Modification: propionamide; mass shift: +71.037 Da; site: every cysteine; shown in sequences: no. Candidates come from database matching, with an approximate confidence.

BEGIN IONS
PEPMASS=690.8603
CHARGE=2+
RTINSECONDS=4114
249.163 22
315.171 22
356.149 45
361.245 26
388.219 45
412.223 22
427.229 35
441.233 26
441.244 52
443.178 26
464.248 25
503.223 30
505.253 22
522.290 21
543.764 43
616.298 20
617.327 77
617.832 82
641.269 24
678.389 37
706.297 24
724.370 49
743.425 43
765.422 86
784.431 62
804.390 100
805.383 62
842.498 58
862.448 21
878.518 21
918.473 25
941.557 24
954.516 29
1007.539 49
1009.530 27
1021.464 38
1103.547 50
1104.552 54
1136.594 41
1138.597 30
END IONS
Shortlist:
1. FPEEISSMVLTK - 99%
Modified residues: none; Error: +3.9 ppm; Backbone bonds with an ion: 7 of 11; From protein: Heat shock-related 70 kDa protein 2 (HSPA2, P54652); Species: Homo sapiens; Neutral mass: 1379.706 Da; Cleavage: one end was not made by the enzyme
Fragment assignments: 356.149 = int(PEE); 361.245 = y3; 503.223 = b4; 616.298 = b5; 617.327 = y11++; 617.832 = y11++ iso1; 678.389 = y6; 765.422 = y7; 878.518 = y8; 1007.539 = y9; 1136.594 = y10

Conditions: The sample was sourced from Homo sapiens. Sample details: material: cerebral cortex; clinical group: Alzheimer disease; extract: sarkosyl-insoluble fraction. For digestion, trypsin was used. Run on timsTOF Pro.